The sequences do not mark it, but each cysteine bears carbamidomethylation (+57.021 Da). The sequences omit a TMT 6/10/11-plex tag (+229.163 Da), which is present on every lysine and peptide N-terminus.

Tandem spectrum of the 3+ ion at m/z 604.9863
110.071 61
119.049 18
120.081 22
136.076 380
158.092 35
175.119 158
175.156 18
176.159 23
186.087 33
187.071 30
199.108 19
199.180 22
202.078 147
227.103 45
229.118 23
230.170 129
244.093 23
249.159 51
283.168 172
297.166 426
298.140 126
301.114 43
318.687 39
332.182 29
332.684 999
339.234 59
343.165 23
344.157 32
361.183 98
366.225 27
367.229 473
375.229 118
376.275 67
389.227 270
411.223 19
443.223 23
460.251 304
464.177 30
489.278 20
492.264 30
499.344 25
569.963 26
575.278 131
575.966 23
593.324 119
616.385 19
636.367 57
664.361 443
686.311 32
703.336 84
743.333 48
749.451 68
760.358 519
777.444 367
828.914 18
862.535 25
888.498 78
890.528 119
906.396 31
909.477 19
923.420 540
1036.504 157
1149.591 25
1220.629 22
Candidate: HPEALLYGQDVGER
Match probability: 99%
Modifications: only the fixed ones
Elemental formula: C77[13C]4H126N21[15N]O25
Precursor mass error: +0.1 ppm
Bond coverage: 11 of 13
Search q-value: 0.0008
Measured neutral mass: 1811.937 Da
Order taken from the database: P2-E3, G12-E13
Peak annotations:
175.12 y1+
361.18 y3+
460.25 y4+
575.28 y5+
703.34 y6+
760.36 y7+
923.42 y8+
1036.50 y9+
1149.59 y10+
1220.63 y11+
367.23 b1+
593.32 b3+
297.17 b3++
664.36 b4+
332.68 b4++
777.44 b5+
389.23 b5++
890.53 b6+
158.09 y1-NH3+
344.16 y3-NH3+
443.22 y4-NH3+
686.31 y6-NH3+
343.17 y6-H2O++
743.33 y7-NH3+
906.40 y8-NH3+
339.23 a1+
636.37 a4+
749.45 a5+
862.54 a6+
186.09 int GQ
187.07 int GE
199.11 int PE-CO
227.10 int PE
244.09 int QD
298.14 int PEA
301.11 int GQD
411.22 int PEAL
464.18 int YGQD
110.07 imm(H)
136.08 imm(Y)
230.17 cleaved tag

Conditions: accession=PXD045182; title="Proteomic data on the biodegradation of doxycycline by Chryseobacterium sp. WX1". organism=Chryseobacterium sp. P567. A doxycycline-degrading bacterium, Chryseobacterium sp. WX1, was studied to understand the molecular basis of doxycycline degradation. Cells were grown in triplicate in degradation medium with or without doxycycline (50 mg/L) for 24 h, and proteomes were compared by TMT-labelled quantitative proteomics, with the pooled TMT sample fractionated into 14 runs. Sample details: strain: WX1; material: cells; time: 24 h; medium: doxycycline degradation medium. The peptides come from proteins digested with trypsin. Mass spectrometer Orbitrap Exploris 480, fragmentation HCD.